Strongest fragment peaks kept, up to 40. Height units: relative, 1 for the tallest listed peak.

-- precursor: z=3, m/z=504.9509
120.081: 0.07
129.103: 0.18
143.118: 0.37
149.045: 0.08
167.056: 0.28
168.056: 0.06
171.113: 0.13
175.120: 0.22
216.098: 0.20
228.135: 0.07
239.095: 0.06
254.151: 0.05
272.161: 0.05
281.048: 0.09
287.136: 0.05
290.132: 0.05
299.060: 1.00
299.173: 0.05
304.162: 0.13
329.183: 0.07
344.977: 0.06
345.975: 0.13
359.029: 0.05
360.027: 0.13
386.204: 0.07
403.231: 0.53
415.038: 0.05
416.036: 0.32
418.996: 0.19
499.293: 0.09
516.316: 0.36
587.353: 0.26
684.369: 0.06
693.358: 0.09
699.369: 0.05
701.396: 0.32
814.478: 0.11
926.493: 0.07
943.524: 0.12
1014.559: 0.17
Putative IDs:
  AVTNIAELNALVER (confidence 99%)
Calculated monoisotopic mass: 1511.8308 Da; Share of listed intensity explained: 55%; Observed mass: 1511.831 Da; Stretches of unproven order: A1-V2
Fragment matches:
120.081: 0.07 unknown
129.103: 0.18 unknown
143.118: 0.37 a2
149.045: 0.08 unknown
167.056: 0.28 unknown
168.056: 0.06 unknown
171.113: 0.13 b2
175.120: 0.22 y1
216.098: 0.20 int(TN)
228.135: 0.07 int(NI)
239.095: 0.06 unknown
254.151: 0.05 b3-H2O
272.161: 0.05 b3
281.048: 0.09 unknown
287.136: 0.05 y2-NH3
290.132: 0.05 unknown
299.060: 1.00 unknown
299.173: 0.05 int(NIA)
304.162: 0.13 y2
329.183: 0.07 int(TNI)
344.977: 0.06 unknown
345.975: 0.13 unknown
359.029: 0.05 unknown
360.027: 0.13 unknown
386.204: 0.07 b4
403.231: 0.53 y3
415.038: 0.05 unknown
416.036: 0.32 unknown
418.996: 0.19 unknown
499.293: 0.09 b5
516.316: 0.36 y4
587.353: 0.26 y5
684.369: 0.06 y6-NH3
693.358: 0.09 unknown
699.369: 0.05 b7
701.396: 0.32 y6
814.478: 0.11 y7
926.493: 0.07 b9
943.524: 0.12 y8
1014.559: 0.17 y9

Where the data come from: The analysed material came from Enterobacter cloacae. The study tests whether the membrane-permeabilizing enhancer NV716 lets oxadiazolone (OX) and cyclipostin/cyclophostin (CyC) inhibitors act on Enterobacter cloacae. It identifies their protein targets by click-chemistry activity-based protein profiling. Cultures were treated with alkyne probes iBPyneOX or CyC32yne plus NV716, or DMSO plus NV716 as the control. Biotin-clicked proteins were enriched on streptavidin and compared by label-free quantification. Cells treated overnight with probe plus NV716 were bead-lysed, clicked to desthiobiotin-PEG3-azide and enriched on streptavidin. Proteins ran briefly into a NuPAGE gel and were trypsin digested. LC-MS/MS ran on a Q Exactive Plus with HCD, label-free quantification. Sample conditions: strain: ATCC 23355; material: cell lysate; extract: streptavidin enrichment of click-labelled proteins. Digestion enzyme: trypsin. Instrument = Q Exactive Plus. The software merged each recognised isotope cluster into one peak at charge 1.